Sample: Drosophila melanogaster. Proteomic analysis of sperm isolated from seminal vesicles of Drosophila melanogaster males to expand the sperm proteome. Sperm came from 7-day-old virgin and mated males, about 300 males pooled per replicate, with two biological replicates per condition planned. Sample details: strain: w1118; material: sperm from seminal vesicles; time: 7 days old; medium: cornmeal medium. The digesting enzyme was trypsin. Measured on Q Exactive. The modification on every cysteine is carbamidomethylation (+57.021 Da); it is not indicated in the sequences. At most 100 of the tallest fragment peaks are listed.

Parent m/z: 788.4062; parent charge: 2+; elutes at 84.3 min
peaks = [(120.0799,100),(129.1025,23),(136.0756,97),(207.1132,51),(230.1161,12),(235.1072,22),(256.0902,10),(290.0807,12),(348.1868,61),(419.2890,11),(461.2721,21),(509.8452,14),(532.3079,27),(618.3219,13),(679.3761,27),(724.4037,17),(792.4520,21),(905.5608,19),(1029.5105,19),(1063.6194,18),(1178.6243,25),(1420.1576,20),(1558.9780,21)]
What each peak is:
120.0799,F immonium
129.1025,y1-H2O
136.0756,Y immonium
207.1132,a2
235.1072,b2
348.1868,y3
461.2721,y4
532.3079,y5
679.3761,y6
792.4520,y7
1063.6194,y10
1178.6243,y11
ID: FSYDGTLLFAISNK
Conf.: 99%
Other contenders: none
Modified residues: none
Molecular formula: C74H110N16O22
Calculated mass: 1574.7981 Da
Share of listed intensity explained: 75%
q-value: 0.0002
From protein: AT22944p (tous, Q8IHA3)
Species: Drosophila melanogaster